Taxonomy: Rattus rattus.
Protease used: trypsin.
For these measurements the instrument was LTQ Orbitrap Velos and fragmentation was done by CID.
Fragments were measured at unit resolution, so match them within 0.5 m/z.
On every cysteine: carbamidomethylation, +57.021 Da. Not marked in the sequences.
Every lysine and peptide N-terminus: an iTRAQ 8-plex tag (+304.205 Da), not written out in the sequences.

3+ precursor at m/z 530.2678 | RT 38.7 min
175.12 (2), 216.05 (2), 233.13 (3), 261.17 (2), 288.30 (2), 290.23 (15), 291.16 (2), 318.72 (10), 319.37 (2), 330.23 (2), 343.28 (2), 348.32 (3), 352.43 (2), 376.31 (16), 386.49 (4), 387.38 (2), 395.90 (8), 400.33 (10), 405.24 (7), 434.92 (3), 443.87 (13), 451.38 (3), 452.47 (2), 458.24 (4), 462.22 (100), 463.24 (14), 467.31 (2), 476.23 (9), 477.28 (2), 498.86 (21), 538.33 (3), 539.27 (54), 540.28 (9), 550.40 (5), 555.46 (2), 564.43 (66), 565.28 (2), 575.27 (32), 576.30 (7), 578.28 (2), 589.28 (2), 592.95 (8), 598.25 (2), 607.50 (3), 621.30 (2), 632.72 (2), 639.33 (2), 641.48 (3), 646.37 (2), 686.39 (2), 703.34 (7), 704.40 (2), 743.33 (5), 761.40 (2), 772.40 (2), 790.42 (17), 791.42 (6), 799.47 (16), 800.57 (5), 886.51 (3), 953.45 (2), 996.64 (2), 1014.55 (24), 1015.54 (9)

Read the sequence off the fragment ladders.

The precursor m/z of 530.2678 at charge 3+ translates to a neutral mass of 1587.782 Da.

The y series goes from the C-terminus, and its starting value is water plus a proton (19.018):
y1 175.12: +156.10 = R
y2 290.23: +115.11 = D
y3 405.24: +115.01 = D
y4 462.22: +56.98 = G
y5 575.27: +113.05 = L/I
y6 703.34: +128.07 = Q
y7 790.42: +87.08 = S
y8 953.45: +163.03 = Y
From the final y ion to the whole peptide (MH+): 635.34 = an unassigned stretch

b series, N-terminal end first, starting from the mass of a proton (1.007):
b1 376.31: +375.30 = A with the terminal +304.21
b2 539.27: +162.96 = Y
b4 799.47: +260.20 = a gap that may be E + M, or F + L/I, or L/I + M(+15.99), or P + Y (this step gives no order)
b5 886.51: +87.04 = S
b6 1014.55: +128.04 = Q

From b 539.27, y 953.45 and the neutral mass: 97.08 = P

AYPYSQIGDDR matches; calculated mass 1587.784 Da. The steps do not tell L from I, so the letters chosen there are not shown by the ladders.

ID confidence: 99%
Marked peaks:
- y1+, 175.12
- y2+, 290.23
- y3+, 405.24
- y4+, 462.22
- y5+, 575.27
- y5++, 288.30
- y6+, 703.34
- y7+, 790.42
- y7++, 395.90
- y8+, 953.45
- y10++, 607.50
- b1+, 376.31
- b2+, 539.27
- b3++, 318.72
- b4+, 799.47
- b4++, 400.33
- b5+, 886.51
- b5++, 443.87
- b6+, 1014.55
- b7++, 564.43
- b8++, 592.95
- y7-H2O+, 772.40
- b6-H2O++, 498.86
- a1+, 348.32
- y4+ M+1, 463.24
- b2+ M+1, 540.28
- y5+ M+1, 576.30
- y6+ M+1, 704.40
- y7+ M+1, 791.42
- b4+ M+1, 800.57
- b6+ M+1, 1015.54